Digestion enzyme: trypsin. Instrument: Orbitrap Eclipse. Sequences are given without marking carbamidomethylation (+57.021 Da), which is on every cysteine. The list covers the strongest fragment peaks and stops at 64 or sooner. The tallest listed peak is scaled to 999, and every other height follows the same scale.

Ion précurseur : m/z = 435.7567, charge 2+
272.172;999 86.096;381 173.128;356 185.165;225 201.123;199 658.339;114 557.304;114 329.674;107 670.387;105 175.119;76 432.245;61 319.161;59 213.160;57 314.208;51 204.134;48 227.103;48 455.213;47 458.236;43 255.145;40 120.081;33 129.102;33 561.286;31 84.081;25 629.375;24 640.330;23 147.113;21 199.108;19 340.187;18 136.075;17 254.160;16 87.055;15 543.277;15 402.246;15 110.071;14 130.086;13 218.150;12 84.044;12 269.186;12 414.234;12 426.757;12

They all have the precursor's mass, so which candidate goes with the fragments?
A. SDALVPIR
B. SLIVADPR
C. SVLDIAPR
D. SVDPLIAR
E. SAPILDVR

Option: B; peptide: SLIVADPR.

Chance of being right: 99%
Fragment annotation: 86.096 is immonium L/I | 173.128 is a2 | 175.119 is y1 | 185.165 is int(IV-28) | 201.123 is b2 | 213.160 is int(IV) | 254.160 is y2-18 | 255.145 is y2-17 | 272.172 is y2 | 314.208 is b3 | 458.236 is y4 | 557.304 is y5 | 670.387 is y6